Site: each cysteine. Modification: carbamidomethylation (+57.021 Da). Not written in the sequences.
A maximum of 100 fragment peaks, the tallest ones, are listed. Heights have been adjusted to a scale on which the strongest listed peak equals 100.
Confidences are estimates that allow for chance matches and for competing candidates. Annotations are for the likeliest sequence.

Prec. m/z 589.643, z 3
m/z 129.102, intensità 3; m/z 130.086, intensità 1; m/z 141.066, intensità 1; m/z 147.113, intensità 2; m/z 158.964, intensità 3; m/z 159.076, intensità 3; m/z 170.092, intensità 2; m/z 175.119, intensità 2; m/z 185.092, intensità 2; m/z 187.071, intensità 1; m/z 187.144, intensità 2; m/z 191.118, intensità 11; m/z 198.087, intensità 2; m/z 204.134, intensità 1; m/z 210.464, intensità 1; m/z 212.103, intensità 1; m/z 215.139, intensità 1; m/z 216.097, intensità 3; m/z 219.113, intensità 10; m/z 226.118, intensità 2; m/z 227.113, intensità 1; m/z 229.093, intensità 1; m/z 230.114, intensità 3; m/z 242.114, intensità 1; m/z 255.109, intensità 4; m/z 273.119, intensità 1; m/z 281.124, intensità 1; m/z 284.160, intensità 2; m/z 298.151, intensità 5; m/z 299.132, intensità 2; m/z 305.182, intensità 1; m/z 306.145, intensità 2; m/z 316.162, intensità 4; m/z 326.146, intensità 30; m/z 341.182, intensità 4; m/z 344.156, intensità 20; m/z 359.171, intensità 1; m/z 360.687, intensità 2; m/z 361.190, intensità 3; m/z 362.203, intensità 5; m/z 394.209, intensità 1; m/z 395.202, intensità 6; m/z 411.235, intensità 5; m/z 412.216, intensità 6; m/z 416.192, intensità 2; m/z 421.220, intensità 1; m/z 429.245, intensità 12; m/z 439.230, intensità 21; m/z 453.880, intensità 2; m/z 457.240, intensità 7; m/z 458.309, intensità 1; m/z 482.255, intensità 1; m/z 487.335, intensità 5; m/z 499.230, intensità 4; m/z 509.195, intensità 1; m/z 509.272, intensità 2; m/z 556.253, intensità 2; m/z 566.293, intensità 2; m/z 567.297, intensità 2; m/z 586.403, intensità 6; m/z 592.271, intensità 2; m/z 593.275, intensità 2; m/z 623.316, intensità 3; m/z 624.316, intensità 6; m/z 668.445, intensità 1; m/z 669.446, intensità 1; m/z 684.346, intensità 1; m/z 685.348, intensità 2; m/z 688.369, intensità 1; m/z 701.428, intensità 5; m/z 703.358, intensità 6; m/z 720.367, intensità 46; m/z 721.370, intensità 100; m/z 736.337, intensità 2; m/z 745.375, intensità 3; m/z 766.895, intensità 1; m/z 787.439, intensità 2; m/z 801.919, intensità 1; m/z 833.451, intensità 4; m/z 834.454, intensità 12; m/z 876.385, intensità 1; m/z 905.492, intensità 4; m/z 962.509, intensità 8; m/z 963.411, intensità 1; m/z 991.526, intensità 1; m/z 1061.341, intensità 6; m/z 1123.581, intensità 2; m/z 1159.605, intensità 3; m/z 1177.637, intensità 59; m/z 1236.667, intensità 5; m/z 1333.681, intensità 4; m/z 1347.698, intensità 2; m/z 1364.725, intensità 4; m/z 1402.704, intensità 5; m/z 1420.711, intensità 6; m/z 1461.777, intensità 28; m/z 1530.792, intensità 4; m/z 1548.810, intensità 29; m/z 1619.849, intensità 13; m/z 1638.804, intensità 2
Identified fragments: 147.113 [y(1)]; 487.335 [y(4)]; 586.403 [y(5)]; 1123.581 [y(10)]; 1236.667 [y(11)]; 1364.725 [y(12)]; 1461.777 [y(13)]; 1548.810 [y(14)]; 1619.849 [y(15)]; 219.113 [b(2)]; 306.145 [b(3)]; 129.102 [y(1)-H2O]; 130.086 [y(1)-NH3]; 1347.698 [y(12)-NH3]; 1530.792 [y(14)-H2O]; 191.118 [a(2)]; 255.109 [internal GNT-H2O]; 273.119 [internal GNT]; 326.146 [internal NTQ-H2O]; 344.156 [internal NTQ]
Top candidate: FASPQLGNTQDVALRK with a sodium ion in place of a proton (+21.982 Da) (unlocalised) (prob. 90%)
Protein match: ABC uptake transporter, substrate-binding protein (NVIE_024150, A0A060HND3)

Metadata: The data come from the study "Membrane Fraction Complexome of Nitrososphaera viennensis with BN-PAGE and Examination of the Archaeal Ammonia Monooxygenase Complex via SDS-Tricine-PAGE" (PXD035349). Taxon: Nitrososphaera viennensis EN76. Sample conditions: strain: EN76; material: membrane fraction; medium: freshwater medium with ammonium chloride and pyruvate; setting: continuous bioreactor culture; extract: n-dodecyl-beta-D-maltoside solubilised membrane proteins, gel bands. Digestion: trypsin. Acquired on Q Exactive HF. Fragment m/z values are singly charged equivalents where a charge could be assigned, and as recorded otherwise.